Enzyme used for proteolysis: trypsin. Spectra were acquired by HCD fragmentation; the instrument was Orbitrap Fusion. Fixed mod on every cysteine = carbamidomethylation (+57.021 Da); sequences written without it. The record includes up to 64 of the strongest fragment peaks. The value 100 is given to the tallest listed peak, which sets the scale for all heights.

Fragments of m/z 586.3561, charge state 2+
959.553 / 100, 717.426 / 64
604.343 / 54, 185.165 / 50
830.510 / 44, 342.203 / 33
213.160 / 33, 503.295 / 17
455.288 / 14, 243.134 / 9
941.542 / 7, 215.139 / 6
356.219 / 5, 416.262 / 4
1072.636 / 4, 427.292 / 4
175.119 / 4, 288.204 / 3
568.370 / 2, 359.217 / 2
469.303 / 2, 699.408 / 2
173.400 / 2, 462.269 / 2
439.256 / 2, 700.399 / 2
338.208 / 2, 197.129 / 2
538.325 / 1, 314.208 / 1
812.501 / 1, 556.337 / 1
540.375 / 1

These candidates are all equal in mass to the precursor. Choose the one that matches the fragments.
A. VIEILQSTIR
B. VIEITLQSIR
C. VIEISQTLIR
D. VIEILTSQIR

It is D, VIEILTSQIR.

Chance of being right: 0.99
Assignments: 959.553 (y8), 717.426 (y6), 604.343 (y5), 185.165 (a2), 830.510 (y7), 342.203 (b3), 213.160 (b2), 503.295 (y4), 455.288 (b4), 243.134 (internal IE), 941.542 (y8-H2O), 215.139 (internal LT), 356.219 (internal IEI), 416.262 (y3), 1072.636 (y9), 427.292 (a4), 175.119 (y1), 288.204 (y2), 568.370 (b5), 359.217 (y6++), 469.303 (internal IEIL), 700.399 (y6-NH3), 338.208 (internal IEI-H2O), 197.129 (internal LT-H2O), 314.208 (a3), 812.501 (y7-H2O), 540.375 (a5)